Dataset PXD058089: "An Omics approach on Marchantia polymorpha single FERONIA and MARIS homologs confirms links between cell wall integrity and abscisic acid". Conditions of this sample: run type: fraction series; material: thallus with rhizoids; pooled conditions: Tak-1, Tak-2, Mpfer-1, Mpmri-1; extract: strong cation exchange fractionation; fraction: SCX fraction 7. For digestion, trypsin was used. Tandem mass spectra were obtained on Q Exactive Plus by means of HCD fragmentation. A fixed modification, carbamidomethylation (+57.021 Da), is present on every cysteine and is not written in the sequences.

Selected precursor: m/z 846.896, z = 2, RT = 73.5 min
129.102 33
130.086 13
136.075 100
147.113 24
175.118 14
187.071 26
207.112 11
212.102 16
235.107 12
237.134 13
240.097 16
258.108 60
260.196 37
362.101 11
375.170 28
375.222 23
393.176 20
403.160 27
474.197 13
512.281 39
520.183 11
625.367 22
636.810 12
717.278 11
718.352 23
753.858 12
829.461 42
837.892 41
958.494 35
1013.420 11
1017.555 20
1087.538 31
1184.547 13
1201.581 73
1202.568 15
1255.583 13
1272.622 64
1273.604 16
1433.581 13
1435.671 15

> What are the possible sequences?
EGAYANEEGFLHDLK (firm, 99%)

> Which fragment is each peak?
mz,ion
129.10,y1-H2O
130.09,y1-NH3
136.08,imm Y
147.11,y1
187.07,b2
207.11,int AY-CO
235.11,int AY
240.10,b3-H2O
258.11,b3
260.20,y2
375.22,y3
403.16,b4-H2O
474.20,b5-H2O
512.28,y4
625.37,y5
636.81,y11²⁺
717.28,b7-H2O
718.35,y12²⁺
753.86,y13²⁺
829.46,y7
837.89,parent-H2O²⁺
958.49,y8
1087.54,y9
1184.55,y10-NH3
1201.58,y10
1255.58,y11-NH3
1272.62,y11
1433.58,b13
1435.67,y12

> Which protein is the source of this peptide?
ACT domain-containing protein (AXG93_4697s1240, A0A176VPA5), residues 578 to 592.

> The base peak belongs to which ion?
That peak, m/z 136.075, is imm Y: the immonium ion of tyrosine.

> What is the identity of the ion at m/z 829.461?
The peak at m/z 829.461 is the ion y7, which here means the last 7 residues (GFLHDLK), charge 1+.

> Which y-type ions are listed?
y1, y2, y3, y4, y5, y7, y8, y9, y10, y11, y12 and y13.